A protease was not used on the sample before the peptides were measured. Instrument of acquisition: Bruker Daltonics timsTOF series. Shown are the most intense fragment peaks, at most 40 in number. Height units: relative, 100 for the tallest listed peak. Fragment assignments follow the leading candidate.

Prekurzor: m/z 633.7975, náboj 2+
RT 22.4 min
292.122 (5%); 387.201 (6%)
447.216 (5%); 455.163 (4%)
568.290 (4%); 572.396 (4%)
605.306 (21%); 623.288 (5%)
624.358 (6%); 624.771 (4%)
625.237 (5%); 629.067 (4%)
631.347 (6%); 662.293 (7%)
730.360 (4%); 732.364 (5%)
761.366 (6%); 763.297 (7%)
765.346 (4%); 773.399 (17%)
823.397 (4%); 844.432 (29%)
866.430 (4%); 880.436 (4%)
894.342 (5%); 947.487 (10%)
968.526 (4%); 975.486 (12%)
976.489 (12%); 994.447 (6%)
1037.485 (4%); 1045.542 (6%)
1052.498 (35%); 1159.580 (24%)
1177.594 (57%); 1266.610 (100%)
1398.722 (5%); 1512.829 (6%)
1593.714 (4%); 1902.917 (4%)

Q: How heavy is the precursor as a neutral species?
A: Evaluating 2 × (m/z − 1.00728) gives 1265.580 Da.

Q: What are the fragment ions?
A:
mz,ion
292.122,y2
662.293,y6
1052.498,y9
605.306,b5
773.399,b7
387.201,b7(2+)
844.432,b8
975.486,b9
947.487,a9
976.489,b9 isotope

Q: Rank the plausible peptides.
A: DVPRHPAAMSW (99%)

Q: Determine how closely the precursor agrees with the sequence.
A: The calculated m/z equals 633.8060; accordingly, the error equals -13.5 ppm.

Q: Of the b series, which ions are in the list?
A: b5, b7, b8 and b9.

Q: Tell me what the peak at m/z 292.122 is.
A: m/z: 292.122 | Ion: y2 | Description: the last 2 residues (SW), charge 1+